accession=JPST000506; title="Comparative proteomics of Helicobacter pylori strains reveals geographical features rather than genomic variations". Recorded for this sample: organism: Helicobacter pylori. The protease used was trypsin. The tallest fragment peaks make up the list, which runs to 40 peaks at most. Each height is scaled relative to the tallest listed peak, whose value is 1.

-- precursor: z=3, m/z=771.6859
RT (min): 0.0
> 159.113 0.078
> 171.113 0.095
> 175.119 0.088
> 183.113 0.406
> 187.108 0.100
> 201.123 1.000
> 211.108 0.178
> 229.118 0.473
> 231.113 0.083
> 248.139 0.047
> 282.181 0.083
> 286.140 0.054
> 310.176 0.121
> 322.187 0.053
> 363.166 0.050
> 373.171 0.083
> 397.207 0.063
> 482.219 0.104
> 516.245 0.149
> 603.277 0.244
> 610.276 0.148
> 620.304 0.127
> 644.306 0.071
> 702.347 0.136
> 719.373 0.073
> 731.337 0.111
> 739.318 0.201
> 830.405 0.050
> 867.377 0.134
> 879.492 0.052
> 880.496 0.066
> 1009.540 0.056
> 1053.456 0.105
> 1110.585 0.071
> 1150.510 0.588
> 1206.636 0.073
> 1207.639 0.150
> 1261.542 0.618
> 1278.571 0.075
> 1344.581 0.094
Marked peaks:
  175.119 y1
  322.187 y2
  482.219 y3
  610.276 y4
  739.318 y5
  867.377 y6
  1053.456 y7
  1150.510 y8
  1278.571 y9
  229.118 b2
  1261.542 y9-NH3
  211.108 b2-H2O
  310.176 b3-H2O
  397.207 b4-H2O
  201.123 a2
  159.113 int. VS-CO
  171.113 int. GL
  187.108 int. VS
  286.140 int. GLD
  373.171 int. SGLD
Match: EVVSGLDFM(cam)QPWQEQC(cam)FR (0.30); alternatively EVVSGLD(cam)FMQPWQEQC(cam)FR (0.20); alternatively another sequence or form (0.50)
Localization is not certain.
Observed mass: 2312.036 Da